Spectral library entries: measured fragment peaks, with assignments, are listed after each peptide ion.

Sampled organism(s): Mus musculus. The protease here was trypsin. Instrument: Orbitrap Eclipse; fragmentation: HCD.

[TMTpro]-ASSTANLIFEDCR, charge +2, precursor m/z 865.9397
Peak: 110.071 / 23
Peak: 120.081 / 10 imm F
Peak: 148.766 / 8
Peak: 148.770 / 9
Peak: 148.775 / 20
Peak: 148.781 / 16
Peak: 148.785 / 29
Peak: 148.791 / 51
Peak: 148.796 / 32
Peak: 148.801 / 16
Peak: 148.806 / 21
Peak: 148.811 / 11
Peak: 148.816 / 10
Peak: 175.119 / 23 y1+
Peak: 181.601 / 19
Peak: 230.170 / 31
Peak: 233.180 / 16
Peak: 261.102 / 14 y2-NH3+
Peak: 278.128 / 100 y2+
Peak: 305.215 / 40 tag ion
Peak: 323.225 / 13
Peak: 376.252 / 12 b1+
Peak: 376.288 / 13
Peak: 393.155 / 12 y3+
Peak: 404.283 / 17
Peak: 406.262 / 8
Peak: 451.320 / 26
Peak: 519.310 / 12
Peak: 522.358 / 12
Peak: 634.338 / 35
Peak: 669.267 / 8 y5+
Peak: 722.402 / 8 b5+
Peak: 765.443 / 8
Peak: 781.407 / 21
Peak: 836.443 / 18 b6+
Peak: 949.529 / 13 b7+
Peak: 1569.731 / 8
Peak: 1570.734 / 18
Peak: 1573.746 / 11
Peak: 1575.752 / 27
Confidence: very high

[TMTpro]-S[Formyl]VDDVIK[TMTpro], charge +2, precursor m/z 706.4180
Peak: 175.119 / 7
Peak: 181.598 / 20
Peak: 230.170 / 42
Peak: 232.177 / 7
Peak: 233.180 / 15
Peak: 254.161 / 9
Peak: 305.215 / 26 tag ion
Peak: 388.288 / 8
Peak: 420.242 / 16 b1+
Peak: 451.320 / 81 y1+
Peak: 491.315 / 7 a2+
Peak: 519.310 / 9 b2+
Peak: 564.404 / 40 y2+
Peak: 634.337 / 32 b3+
Peak: 663.472 / 32 y3+
Peak: 674.388 / 10
Peak: 683.415 / 24
Peak: 691.388 / 8
Peak: 691.889 / 43
Peak: 703.358 / 13
Peak: 734.363 / 17
Peak: 749.363 / 100 b4+
Peak: 778.498 / 23 y4+
Peak: 802.427 / 8
Peak: 848.431 / 60 b5+
Peak: 893.525 / 9 y5+
Peak: 915.510 / 7
Peak: 961.515 / 43 b6+
Peak: 1107.622 / 9
Peak: 1128.614 / 6
Peak: 1129.616 / 15
Peak: 1182.664 / 13
Peak: 1205.683 / 7
Peak: 1208.692 / 8
Peak: 1210.703 / 13
Peak: 1250.691 / 18
Peak: 1251.590 / 6
Peak: 1251.691 / 37
Peak: 1254.701 / 29
Peak: 1256.709 / 56
Confidence: high

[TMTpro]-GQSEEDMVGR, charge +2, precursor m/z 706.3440
Peak: 158.092 / 8 y1-NH3+
Peak: 175.119 / 22 y1+
Peak: 181.598 / 12
Peak: 203.121 / 4
Peak: 215.114 / 9 y2-NH3+
Peak: 230.170 / 8
Peak: 232.140 / 10 y2+
Peak: 305.214 / 4 tag ion
Peak: 314.182 / 6 y3-NH3+
Peak: 331.209 / 7 y3+
Peak: 344.683 / 4
Peak: 362.236 / 6 b1+
Peak: 462.249 / 100 y4+
Peak: 462.300 / 4 a2+
Peak: 490.294 / 11 b2+
Peak: 560.249 / 4 y5-NH3+
Peak: 577.276 / 21 y5+
Peak: 577.326 / 6 b3+
Peak: 697.339 / 5 precursor-H2O++
Peak: 835.359 / 5 y7+
Peak: 835.412 / 5 b5+
Peak: 922.392 / 8 y8+
Peak: 950.438 / 47 b6+
Peak: 1050.451 / 4 y9+
Peak: 1081.478 / 13 b7+
Peak: 1107.471 / 5
Peak: 1164.492 / 4
Peak: 1179.509 / 4
Peak: 1182.516 / 10
Peak: 1233.522 / 9
Peak: 1234.521 / 13
Peak: 1236.531 / 5
Peak: 1238.542 / 12
Peak: 1239.537 / 18
Peak: 1250.545 / 23
Peak: 1251.544 / 63
Peak: 1254.554 / 25
Peak: 1255.559 / 45
Peak: 1256.562 / 89
Peak: 1284.557 / 5
Confidence: very high

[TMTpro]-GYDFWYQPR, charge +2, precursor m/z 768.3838
Peak: 110.071 / 13
Peak: 120.081 / 11 imm F
Peak: 136.076 / 22 imm Y
Peak: 148.775 / 9
Peak: 148.784 / 11
Peak: 148.790 / 22
Peak: 148.795 / 17
Peak: 148.804 / 9
Peak: 158.092 / 8 y1-NH3+
Peak: 159.092 / 26 imm W
Peak: 175.119 / 21 y1+
Peak: 181.595 / 8
Peak: 230.170 / 15
Peak: 255.145 / 27 y2-NH3+
Peak: 272.172 / 26 y2+
Peak: 305.214 / 17 tag ion
Peak: 334.155 / 13 int. FW
Peak: 364.704 / 9
Peak: 442.274 / 16
Peak: 451.320 / 12
Peak: 467.743 / 15
Peak: 548.373 / 10
Peak: 640.327 / 36 b3+
Peak: 728.401 / 8
Peak: 749.374 / 10 y5+
Peak: 787.395 / 38 b4+
Peak: 896.442 / 100 y6+
Peak: 945.480 / 9 a5+
Peak: 973.474 / 18 b5+
Peak: 975.562 / 13
Peak: 1177.620 / 10
Peak: 1358.602 / 8
Peak: 1360.608 / 9
Peak: 1361.612 / 10
Peak: 1374.625 / 24
Peak: 1375.624 / 57
Peak: 1377.636 / 30
Peak: 1378.635 / 51
Peak: 1379.637 / 51
Peak: 1474.750 / 8
Confidence: very high

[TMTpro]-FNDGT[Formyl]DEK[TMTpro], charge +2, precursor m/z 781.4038
Peak: 146.020 / 8
Peak: 146.694 / 8
Peak: 157.820 / 8
Peak: 181.599 / 100
Peak: 188.316 / 10
Peak: 190.496 / 9
Peak: 216.529 / 8
Peak: 228.995 / 8
Peak: 230.170 / 24
Peak: 246.539 / 10
Peak: 290.525 / 10
Peak: 305.215 / 32 tag ion
Peak: 388.289 / 16
Peak: 392.159 / 12
Peak: 408.786 / 8
Peak: 424.288 / 11 a1+
Peak: 451.320 / 37 y1+
Peak: 452.284 / 40 b1+
Peak: 548.373 / 13
Peak: 562.356 / 10 y2-H2O+
Peak: 580.363 / 32 y2+
Peak: 587.060 / 10
Peak: 620.655 / 11
Peak: 681.353 / 59 b3+
Peak: 738.378 / 17 b4+
Peak: 758.397 / 12
Peak: 772.889 / 19 precursor-NH3++
Peak: 867.416 / 14 b5+
Peak: 881.455 / 33 y5+
Peak: 936.435 / 10
Peak: 982.443 / 52 b6+
Peak: 1110.520 / 13 y7+
Peak: 1111.484 / 14 b7+
Peak: 1257.593 / 19
Peak: 1389.642 / 11
Peak: 1400.661 / 34
Peak: 1401.666 / 38
Peak: 1404.674 / 32
Peak: 1406.682 / 45
Peak: 1495.769 / 13
Confidence: high

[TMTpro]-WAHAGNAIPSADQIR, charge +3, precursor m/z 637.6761
Peak: 110.071 / 26 imm H
Peak: 175.119 / 7 y1+
Peak: 181.600 / 18
Peak: 230.170 / 8
Peak: 336.201 / 27
Peak: 350.198 / 36 b3++
Peak: 371.156 / 6 int. PSAD
Peak: 376.252 / 6
Peak: 385.717 / 13 b4++
Peak: 414.228 / 19 b5++
Peak: 416.262 / 18 y3+
Peak: 422.741 / 5
Peak: 448.738 / 13
Peak: 451.320 / 11
Peak: 457.252 / 21
Peak: 471.249 / 69 b6++
Peak: 489.335 / 7
Peak: 491.294 / 14 b1+
Peak: 492.770 / 8
Peak: 506.768 / 49 b7++
Peak: 540.801 / 5
Peak: 548.373 / 8
Peak: 549.312 / 6
Peak: 562.331 / 36 b2+
Peak: 604.896 / 12
Peak: 605.866 / 9
Peak: 624.335 / 9
Peak: 651.436 / 18
Peak: 689.358 / 12 y6+
Peak: 699.390 / 10 b3+
Peak: 769.384 / 5 y7-NH3+
Peak: 786.410 / 100 y7+
Peak: 899.493 / 12 y8+
Peak: 970.534 / 5 y9+
Peak: 1112.639 / 5
Peak: 1113.645 / 9
Peak: 1116.655 / 7
Peak: 1118.661 / 8
Peak: 1141.595 / 12 y11+
Peak: 1212.629 / 5 y12+
Confidence: very high